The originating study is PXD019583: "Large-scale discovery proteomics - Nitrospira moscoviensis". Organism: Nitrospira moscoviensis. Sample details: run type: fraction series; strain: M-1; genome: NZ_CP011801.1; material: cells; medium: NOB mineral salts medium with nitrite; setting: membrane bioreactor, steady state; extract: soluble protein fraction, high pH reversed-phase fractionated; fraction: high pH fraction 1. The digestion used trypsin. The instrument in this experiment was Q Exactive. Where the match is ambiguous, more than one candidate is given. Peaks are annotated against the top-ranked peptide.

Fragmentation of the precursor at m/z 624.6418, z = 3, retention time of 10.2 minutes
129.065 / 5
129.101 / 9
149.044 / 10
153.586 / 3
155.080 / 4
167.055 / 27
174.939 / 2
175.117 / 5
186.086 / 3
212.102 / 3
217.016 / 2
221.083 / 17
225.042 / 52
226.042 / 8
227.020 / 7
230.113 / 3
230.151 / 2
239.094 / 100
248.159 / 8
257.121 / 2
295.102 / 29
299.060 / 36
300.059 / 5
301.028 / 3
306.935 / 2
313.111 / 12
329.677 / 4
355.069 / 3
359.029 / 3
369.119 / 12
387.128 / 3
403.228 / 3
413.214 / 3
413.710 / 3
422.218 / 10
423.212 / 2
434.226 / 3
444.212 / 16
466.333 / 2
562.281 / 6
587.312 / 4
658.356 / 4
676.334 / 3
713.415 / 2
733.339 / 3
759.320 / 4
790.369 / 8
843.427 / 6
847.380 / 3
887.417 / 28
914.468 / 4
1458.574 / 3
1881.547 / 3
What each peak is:
- 248.159: y(2) +TK
- 434.226: y(4) +GE
- 562.281: y(6) +GA
- 733.339: y(8) +GN
- 790.369: y(9) +G
- 887.417: y(10) +P
- 444.212: y(10)^2
- 587.312: b(7)
- 658.356: b(8) +A
- 329.677: b(8)^2
- 843.427: b(10) +QG
- 422.218: b(10)^2
- 914.468: b(11) +A
- 129.101: y(1)-18
- 230.151: y(2)-18
- 413.214: b(10)-18^2
- 413.710: b(10)-17^2
- 186.086: int(GAG)
- 212.102: int(PGG)
- 230.113: int(AAS)
- 257.121: int(GAQ)
Top candidate: KAASATGAQGAAPGGNGAGETK
Confidence: very strong, 99%
Monoisotopic mass: 1870.9133 Da
Matched intensity: 26%
Bonds covered: 10 of 21
Residues whose order the peaks leave open: K1-G7, Q9-G10, G15-N16, G17-A18, G19-E20, T21-K22